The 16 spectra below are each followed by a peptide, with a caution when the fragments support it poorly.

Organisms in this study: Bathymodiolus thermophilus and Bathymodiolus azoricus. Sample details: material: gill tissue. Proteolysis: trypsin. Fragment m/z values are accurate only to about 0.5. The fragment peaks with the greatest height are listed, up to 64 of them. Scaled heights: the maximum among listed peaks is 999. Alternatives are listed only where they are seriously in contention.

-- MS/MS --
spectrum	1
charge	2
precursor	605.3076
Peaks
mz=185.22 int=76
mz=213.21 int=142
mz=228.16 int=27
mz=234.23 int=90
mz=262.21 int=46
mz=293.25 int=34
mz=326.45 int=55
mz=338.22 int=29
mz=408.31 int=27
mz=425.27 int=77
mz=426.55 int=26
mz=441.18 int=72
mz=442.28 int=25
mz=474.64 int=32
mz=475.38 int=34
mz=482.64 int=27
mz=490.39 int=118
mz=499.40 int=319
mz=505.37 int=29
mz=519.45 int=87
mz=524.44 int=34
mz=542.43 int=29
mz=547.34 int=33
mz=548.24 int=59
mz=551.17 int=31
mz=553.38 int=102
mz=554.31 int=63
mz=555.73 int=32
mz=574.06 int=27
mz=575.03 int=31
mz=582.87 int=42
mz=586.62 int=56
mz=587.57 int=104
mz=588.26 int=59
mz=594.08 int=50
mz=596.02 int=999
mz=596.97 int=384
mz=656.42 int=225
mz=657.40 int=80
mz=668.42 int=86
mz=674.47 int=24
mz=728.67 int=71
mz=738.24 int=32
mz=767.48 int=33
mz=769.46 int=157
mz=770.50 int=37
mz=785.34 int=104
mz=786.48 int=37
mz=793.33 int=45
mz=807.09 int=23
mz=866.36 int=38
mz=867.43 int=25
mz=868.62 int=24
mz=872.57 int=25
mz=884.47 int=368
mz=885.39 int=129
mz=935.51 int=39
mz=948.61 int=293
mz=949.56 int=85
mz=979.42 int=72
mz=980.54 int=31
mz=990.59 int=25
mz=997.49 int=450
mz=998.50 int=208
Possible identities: {"VLIDTDNTYR": "fairly confident, 95%"}
Error: -2.5 ppm
Matched peaks: a2 at 185.22, b2 at 213.21, b3 at 326.45, y2 at 338.22, y8-H2O++ at 490.39, y8++ at 499.40, b5-H2O at 524.44, b5 at 542.43, y4 at 553.38, p-H2O++ at 596.02, y5 at 668.42, y6 at 769.46, y6 isotope at 770.50, y7-H2O at 866.36, b8 at 872.57, y7 at 884.47, y7 isotope at 885.39, y8-H2O at 979.42, y8 at 997.49, y8 isotope at 998.50

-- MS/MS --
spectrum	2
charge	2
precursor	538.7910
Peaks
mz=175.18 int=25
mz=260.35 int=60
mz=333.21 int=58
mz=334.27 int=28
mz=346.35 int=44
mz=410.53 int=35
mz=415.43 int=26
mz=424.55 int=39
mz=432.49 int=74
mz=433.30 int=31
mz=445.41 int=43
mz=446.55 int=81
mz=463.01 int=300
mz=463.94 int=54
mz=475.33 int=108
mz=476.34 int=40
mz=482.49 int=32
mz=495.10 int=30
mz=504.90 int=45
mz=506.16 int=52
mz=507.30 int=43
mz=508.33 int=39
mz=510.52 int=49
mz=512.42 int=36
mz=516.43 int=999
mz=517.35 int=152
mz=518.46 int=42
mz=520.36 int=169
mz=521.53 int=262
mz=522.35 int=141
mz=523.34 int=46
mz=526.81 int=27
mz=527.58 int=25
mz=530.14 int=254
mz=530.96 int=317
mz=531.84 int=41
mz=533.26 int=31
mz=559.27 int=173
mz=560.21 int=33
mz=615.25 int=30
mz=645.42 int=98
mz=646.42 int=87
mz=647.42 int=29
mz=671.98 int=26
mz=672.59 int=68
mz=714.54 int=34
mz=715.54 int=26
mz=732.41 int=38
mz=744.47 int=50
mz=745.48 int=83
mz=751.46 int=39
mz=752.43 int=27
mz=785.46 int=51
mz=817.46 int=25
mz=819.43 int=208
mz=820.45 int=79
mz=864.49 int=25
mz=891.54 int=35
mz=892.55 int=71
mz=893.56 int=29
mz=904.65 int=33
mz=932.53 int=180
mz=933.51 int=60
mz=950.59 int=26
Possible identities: {"ANFVEAVAQK": "fairly confident, 85%", "something unlisted": "doubtful, 15%"}
Error: +1.1 ppm
Matched peaks: b3 at 333.21, y3 at 346.35, b4 at 432.49, y4 at 445.41, y8++ at 446.55, y5 at 516.43, y5 isotope at 517.35, p-H2O++ at 530.14, b6-NH3 at 615.25, y6 at 645.42, y7 at 744.47, b8-NH3 at 785.46, y8 at 891.54

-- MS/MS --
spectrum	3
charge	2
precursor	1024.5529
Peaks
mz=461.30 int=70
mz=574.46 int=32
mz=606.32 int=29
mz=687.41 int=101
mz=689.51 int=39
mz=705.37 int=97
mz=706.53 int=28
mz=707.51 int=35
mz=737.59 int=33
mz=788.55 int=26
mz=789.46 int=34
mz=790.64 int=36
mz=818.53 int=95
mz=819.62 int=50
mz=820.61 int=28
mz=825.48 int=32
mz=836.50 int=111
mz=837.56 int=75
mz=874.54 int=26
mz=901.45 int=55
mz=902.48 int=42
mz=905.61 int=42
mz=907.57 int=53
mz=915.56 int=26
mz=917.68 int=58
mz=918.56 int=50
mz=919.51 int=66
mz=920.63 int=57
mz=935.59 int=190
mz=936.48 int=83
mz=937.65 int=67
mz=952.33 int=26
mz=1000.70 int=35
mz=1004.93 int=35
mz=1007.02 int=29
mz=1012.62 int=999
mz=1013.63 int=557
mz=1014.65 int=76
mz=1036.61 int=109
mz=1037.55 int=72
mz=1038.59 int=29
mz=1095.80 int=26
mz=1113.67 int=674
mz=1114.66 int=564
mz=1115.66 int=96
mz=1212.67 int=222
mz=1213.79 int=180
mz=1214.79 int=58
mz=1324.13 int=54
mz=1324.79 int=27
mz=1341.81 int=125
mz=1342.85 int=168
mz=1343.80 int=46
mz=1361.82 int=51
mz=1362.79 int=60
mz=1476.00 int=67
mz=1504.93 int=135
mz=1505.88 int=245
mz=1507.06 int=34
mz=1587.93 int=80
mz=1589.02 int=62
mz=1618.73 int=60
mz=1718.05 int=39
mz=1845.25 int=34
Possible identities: no reliable match

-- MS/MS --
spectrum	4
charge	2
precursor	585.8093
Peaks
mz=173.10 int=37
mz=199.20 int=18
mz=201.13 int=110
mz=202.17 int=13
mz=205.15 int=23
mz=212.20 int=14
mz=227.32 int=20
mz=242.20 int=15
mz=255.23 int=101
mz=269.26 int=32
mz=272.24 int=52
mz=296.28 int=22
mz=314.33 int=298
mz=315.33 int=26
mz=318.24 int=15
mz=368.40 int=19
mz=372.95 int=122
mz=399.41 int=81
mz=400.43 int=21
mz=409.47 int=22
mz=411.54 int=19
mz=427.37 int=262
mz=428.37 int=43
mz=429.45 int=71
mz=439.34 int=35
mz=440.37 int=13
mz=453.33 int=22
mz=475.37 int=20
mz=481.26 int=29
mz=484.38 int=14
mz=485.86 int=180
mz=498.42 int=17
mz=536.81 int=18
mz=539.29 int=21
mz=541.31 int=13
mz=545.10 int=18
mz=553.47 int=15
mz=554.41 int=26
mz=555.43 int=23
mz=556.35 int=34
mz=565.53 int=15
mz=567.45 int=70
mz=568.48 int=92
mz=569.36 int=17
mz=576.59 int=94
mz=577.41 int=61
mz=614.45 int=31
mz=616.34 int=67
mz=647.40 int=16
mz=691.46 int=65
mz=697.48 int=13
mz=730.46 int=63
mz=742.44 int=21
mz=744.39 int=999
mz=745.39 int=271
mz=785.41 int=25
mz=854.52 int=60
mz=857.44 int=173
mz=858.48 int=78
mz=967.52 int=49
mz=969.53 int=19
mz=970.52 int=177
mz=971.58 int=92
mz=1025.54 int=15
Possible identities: {"TVIIPNDNER": "leaning, 75%", "something unlisted": "doubtful, 25%"}
Matched peaks: a2 at 173.10, b2 at 201.13, b3-H2O at 296.28, b3 at 314.33, y6++ at 372.95, a4 at 399.41, b4 at 427.37, b4 isotope at 428.37, y7++ at 429.45, y8++ at 485.86, y6 at 744.39, y6 isotope at 745.39, y7 at 857.44, y7 isotope at 858.48, y8 at 970.52, y8 isotope at 971.58

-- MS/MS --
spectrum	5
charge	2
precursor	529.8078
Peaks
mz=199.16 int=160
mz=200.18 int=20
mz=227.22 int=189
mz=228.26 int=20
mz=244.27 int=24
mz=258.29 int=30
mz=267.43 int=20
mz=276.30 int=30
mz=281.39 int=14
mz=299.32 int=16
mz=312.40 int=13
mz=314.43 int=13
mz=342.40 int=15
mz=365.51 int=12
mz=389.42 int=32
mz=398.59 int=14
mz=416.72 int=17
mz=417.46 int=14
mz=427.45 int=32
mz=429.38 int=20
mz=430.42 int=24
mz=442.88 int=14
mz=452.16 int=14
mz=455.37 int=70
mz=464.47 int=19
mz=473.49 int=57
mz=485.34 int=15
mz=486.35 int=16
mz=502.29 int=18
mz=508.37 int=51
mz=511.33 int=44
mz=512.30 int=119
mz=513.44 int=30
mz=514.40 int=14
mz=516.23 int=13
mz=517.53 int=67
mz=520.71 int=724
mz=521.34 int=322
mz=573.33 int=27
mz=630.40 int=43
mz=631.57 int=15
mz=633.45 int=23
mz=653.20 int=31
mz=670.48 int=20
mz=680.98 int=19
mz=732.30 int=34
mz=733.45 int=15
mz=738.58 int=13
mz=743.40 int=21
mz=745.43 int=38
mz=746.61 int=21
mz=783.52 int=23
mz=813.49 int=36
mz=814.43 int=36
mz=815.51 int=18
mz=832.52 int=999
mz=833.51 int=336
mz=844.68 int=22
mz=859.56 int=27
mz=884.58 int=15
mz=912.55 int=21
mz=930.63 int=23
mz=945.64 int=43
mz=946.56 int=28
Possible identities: {"ILSDQLIEK": "confident, 99%"}
Error: -0.8 ppm
Matched peaks: a2 at 199.16, b2 at 227.22, y2-H2O at 258.29, y2 at 276.30, y3 at 389.42, b4 at 429.38, y8++ at 473.49, p-H2O++ at 520.71, y5 at 630.40, y5 isotope at 631.57, b6 at 670.48, y6 at 745.43, y6 isotope at 746.61, b7 at 783.52, y7-H2O at 814.43, y7 at 832.52, y7 isotope at 833.51, b8 at 912.55, y8 at 945.64, y8 isotope at 946.56

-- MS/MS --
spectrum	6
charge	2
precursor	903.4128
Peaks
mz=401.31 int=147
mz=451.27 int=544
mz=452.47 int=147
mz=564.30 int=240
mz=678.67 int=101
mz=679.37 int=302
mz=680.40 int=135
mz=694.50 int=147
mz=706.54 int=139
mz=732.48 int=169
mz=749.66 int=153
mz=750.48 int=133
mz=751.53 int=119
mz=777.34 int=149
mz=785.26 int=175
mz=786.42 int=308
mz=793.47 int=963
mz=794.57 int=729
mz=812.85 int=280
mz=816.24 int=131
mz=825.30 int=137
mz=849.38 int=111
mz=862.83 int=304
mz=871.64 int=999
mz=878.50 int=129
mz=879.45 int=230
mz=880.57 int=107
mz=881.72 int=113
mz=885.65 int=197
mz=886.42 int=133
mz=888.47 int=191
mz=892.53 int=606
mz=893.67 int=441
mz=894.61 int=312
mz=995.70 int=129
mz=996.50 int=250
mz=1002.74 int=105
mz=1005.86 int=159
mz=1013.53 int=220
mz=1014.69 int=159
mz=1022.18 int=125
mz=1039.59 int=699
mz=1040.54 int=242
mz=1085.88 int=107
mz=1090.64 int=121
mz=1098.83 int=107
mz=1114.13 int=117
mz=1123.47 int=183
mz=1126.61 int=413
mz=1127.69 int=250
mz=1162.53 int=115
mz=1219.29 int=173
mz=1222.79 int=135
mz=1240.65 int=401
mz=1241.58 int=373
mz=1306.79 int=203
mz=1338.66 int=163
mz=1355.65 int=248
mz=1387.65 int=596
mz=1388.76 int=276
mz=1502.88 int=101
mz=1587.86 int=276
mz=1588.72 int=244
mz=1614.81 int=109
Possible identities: no peptide assigned

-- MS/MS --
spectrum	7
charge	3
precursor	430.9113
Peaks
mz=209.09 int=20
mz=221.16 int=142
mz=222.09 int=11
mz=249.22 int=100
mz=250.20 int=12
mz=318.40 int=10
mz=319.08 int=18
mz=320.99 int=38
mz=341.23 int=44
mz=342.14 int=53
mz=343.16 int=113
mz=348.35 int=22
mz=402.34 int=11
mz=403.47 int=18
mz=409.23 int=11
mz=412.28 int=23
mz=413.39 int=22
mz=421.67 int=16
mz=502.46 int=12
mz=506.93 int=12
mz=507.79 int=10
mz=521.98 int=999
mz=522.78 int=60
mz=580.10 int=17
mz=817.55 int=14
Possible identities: {"TFPKPVFDALR": "tentative, 55%", "something unlisted": "tentative, 45%"}
Matched peaks: a2 at 221.16, b2 at 249.22, y3-H2O at 341.23, y9+++ at 348.35, y9++ at 521.98

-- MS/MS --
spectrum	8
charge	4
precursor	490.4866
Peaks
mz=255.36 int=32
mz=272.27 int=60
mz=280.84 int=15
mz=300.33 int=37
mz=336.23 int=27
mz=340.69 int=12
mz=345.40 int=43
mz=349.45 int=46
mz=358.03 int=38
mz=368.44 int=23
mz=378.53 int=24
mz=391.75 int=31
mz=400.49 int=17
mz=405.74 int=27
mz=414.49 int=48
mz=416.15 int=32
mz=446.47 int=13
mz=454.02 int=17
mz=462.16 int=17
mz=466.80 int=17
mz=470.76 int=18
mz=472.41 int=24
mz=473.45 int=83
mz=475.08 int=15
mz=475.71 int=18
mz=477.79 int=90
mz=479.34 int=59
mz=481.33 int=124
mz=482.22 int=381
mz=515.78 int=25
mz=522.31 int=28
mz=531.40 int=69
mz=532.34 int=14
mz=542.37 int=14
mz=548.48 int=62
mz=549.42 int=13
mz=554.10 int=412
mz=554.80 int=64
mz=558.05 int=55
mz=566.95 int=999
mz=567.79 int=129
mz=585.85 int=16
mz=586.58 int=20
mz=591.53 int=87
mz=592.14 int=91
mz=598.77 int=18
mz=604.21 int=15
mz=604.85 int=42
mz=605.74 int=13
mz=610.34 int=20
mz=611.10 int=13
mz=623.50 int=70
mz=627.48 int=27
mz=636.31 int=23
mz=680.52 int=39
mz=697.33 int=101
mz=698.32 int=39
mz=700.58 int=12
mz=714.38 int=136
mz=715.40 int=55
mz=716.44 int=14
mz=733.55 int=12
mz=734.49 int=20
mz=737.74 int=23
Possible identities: no confident match

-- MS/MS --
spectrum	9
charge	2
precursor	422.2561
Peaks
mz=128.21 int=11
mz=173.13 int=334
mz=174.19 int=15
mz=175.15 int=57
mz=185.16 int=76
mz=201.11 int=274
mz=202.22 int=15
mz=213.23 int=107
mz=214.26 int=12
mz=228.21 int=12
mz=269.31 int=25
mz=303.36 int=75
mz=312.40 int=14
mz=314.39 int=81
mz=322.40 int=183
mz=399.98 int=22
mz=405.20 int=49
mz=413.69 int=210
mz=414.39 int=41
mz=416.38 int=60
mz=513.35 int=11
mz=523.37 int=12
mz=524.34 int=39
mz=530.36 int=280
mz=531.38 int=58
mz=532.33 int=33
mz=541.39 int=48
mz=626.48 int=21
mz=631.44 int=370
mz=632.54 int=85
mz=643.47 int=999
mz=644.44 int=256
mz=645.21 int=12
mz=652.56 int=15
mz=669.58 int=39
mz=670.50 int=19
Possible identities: not identified

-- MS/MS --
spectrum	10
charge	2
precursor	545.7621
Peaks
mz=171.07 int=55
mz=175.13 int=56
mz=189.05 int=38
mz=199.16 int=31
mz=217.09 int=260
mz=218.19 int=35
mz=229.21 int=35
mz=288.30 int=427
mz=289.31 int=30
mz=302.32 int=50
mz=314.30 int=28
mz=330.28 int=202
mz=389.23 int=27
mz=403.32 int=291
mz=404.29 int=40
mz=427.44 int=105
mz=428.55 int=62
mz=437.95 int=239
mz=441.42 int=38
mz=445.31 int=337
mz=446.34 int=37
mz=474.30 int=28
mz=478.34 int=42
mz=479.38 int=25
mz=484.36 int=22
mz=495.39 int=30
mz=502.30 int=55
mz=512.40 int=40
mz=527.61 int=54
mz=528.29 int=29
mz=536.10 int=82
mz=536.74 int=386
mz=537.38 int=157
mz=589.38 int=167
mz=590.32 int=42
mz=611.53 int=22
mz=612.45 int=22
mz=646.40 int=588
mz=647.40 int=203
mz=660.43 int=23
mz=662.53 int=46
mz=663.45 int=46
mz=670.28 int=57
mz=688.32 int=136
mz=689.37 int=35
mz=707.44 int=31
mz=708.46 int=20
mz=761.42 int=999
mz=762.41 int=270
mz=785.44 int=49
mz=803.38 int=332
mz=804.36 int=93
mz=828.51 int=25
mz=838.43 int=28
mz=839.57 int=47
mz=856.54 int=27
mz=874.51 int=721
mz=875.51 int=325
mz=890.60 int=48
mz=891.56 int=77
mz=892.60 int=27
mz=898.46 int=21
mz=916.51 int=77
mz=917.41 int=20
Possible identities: unassigned

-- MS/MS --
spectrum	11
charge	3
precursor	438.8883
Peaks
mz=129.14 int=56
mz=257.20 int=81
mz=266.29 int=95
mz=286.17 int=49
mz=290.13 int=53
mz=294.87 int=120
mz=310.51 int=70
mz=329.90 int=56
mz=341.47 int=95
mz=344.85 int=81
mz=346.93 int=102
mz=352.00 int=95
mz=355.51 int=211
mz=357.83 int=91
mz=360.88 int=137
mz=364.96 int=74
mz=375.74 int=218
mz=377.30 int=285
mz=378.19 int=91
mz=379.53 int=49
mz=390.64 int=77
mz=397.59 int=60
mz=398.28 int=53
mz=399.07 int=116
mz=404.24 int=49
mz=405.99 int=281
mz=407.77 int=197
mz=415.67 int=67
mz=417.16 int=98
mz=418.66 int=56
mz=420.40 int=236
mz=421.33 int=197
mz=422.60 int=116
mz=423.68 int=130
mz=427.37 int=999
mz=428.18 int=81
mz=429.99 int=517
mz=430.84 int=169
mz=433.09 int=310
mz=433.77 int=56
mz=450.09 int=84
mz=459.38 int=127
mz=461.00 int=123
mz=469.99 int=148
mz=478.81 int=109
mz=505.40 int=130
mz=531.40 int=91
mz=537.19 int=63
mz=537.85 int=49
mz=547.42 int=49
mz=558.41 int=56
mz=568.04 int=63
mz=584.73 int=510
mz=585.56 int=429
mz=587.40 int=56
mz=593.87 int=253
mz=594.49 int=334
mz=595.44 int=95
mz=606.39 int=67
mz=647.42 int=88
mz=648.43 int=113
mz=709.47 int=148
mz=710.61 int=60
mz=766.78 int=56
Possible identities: {"GANRPVNTQSDR": "fairly confident, 90%"}
Error: -0.4 ppm
Matched peaks: b2 at 129.14, y2 at 290.13, b7++ at 355.51, y6++ at 360.88, y3 at 377.30, y3 isotope at 378.19, b8++ at 405.99, p-H2O+++ at 433.09, b9-H2O++ at 461.00, b9++ at 469.99, y4 at 505.40, y9++ at 537.19, y10++ at 593.87, y5 at 606.39, b7 at 709.47, b7 isotope at 710.61

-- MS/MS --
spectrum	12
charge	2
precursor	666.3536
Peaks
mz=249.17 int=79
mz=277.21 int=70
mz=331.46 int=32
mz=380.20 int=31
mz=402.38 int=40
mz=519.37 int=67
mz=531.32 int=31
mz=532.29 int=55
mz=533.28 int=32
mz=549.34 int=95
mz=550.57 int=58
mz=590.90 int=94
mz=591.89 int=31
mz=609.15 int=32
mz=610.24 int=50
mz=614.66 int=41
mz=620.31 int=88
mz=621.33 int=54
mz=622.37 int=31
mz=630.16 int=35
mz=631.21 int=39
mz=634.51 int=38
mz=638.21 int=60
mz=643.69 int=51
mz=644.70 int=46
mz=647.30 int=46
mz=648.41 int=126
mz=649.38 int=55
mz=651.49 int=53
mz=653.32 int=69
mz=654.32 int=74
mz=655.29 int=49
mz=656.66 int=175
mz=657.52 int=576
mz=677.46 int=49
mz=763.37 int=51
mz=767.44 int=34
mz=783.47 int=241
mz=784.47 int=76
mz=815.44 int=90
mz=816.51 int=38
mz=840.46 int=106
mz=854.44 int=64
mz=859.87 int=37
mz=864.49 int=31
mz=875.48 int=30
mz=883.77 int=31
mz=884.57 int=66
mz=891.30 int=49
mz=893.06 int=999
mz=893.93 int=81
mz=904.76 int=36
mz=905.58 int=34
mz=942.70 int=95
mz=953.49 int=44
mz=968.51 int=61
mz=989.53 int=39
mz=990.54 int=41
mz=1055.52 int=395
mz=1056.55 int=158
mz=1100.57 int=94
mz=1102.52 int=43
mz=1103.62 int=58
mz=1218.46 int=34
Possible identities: {"IYSNAYAFAALK": "leaning, 75%", "IYSNFSAFAALK": "doubtful, 20%"}
The evidence is split between these peptides.
Matched peaks, assuming the first: a2 at 249.17, b2 at 277.21, y4 at 402.38, y5 or b5 at 549.34, y6 at 620.31, p-H2O++ at 657.52, y7 at 783.47, y7 isotope at 784.47, y8 at 854.44, y9 at 968.51, y10 at 1055.52, y10 isotope at 1056.55

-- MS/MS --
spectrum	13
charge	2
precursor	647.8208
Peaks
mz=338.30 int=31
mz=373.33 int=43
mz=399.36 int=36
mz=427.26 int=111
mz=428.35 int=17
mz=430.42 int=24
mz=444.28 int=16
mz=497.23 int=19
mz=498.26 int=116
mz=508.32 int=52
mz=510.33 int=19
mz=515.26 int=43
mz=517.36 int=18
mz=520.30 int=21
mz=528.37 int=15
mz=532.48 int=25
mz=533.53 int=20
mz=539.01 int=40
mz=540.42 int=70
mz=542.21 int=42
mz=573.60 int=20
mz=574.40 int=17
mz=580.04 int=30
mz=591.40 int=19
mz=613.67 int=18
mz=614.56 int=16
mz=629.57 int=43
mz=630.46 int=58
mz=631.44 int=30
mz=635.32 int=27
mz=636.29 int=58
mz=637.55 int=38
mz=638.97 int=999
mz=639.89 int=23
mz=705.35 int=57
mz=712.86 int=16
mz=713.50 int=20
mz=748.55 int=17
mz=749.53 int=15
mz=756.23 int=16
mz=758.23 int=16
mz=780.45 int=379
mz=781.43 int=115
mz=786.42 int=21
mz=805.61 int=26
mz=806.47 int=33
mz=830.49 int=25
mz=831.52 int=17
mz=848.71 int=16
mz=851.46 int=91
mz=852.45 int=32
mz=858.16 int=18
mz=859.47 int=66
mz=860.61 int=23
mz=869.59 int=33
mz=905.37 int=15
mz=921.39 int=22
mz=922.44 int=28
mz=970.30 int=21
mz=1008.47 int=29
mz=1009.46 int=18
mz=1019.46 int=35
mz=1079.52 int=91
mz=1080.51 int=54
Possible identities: {"QSDLAPYFPEK": "leaning, 80%", "something unlisted": "doubtful, 20%"}
Matched peaks: y3 at 373.33, b4-NH3 at 427.26, b4-NH3 isotope at 428.35, b5-NH3 at 498.26, b5 at 515.26, y4 at 520.30, y9++ at 540.42, p-H2O++ at 638.97, y6 at 780.45, y6 isotope at 781.43, y7 at 851.46, y7 isotope at 852.45, b8 at 922.44, b9 at 1019.46, y9 at 1079.52, y9 isotope at 1080.51

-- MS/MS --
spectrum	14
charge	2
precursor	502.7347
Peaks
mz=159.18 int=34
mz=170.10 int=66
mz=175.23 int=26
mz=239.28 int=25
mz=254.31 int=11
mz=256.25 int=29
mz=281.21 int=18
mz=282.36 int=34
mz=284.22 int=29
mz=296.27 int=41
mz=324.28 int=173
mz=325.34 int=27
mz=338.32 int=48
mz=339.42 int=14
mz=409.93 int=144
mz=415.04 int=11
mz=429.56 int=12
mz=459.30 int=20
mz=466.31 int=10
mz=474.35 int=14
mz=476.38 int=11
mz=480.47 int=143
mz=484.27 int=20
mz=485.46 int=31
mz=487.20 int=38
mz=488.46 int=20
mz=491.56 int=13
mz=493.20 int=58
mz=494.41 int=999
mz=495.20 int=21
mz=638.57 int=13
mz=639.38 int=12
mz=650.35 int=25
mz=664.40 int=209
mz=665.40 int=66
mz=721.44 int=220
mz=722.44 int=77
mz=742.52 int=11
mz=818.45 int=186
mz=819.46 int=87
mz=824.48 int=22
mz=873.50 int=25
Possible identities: {"WPGYYYR": "leaning, 80%", "something unlisted": "doubtful, 20%"}
Matched peaks: y1 at 175.23, a2 at 256.25, b2 at 284.22, y2 at 338.32, y6++ at 409.93, y3-NH3 at 484.27, b5-NH3 at 650.35, y4 at 664.40, y4 isotope at 665.40, y5 at 721.44, y5 isotope at 722.44, y6 at 818.45, y6 isotope at 819.46

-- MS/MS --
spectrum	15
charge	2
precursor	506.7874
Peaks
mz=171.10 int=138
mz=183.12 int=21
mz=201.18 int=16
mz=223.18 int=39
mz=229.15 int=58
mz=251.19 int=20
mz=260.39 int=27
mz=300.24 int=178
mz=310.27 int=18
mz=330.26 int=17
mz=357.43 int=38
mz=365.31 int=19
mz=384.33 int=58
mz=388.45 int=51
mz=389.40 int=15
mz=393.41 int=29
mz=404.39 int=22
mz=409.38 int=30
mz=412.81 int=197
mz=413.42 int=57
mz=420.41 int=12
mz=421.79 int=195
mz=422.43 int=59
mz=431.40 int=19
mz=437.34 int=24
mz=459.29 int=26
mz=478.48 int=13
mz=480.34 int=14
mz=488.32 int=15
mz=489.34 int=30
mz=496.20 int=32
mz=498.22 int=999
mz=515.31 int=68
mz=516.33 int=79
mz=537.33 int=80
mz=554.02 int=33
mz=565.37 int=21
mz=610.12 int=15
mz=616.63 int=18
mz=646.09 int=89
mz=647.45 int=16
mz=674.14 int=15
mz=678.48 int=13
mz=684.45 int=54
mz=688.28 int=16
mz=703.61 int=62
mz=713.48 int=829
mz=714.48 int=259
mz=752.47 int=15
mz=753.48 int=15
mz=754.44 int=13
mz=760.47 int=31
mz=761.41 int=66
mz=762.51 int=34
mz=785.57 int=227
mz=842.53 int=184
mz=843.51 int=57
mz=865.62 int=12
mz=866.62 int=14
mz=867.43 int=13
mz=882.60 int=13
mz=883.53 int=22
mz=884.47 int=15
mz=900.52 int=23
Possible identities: {"GIEPDIQLK": "confident, 98%"}
Error: +0.2 ppm
Matched peaks: b2 at 171.10, y4++ at 251.19, y2 at 260.39, b3 at 300.24, y6++ at 357.43, y3 at 388.45, y3 isotope at 389.40, y7-H2O++ at 412.81, y7++ at 421.79, p-H2O++ at 498.22, y6 at 713.48, y6 isotope at 714.48, y7 at 842.53, y7 isotope at 843.51

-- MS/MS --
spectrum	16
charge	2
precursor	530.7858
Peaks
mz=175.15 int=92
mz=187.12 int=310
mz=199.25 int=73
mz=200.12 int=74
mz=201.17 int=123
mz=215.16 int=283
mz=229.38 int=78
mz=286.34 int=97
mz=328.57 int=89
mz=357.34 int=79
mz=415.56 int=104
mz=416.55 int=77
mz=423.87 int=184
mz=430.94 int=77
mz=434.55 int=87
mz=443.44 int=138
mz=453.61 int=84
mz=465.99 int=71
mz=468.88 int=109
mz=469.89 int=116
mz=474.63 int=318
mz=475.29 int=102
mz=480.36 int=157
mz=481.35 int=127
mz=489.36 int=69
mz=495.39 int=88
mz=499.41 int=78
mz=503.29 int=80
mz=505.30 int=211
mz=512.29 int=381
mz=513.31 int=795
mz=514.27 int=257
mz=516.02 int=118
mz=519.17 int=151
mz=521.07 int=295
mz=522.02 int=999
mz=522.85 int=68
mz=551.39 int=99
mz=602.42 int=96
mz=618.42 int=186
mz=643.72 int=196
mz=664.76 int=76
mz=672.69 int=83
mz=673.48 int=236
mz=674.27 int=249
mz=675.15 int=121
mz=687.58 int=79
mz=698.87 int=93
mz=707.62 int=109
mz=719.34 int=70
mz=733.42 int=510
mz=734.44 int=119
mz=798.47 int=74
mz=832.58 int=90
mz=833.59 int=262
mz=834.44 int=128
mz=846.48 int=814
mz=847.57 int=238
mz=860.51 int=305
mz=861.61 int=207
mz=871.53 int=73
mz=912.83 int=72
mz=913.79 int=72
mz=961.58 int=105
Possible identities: no confident match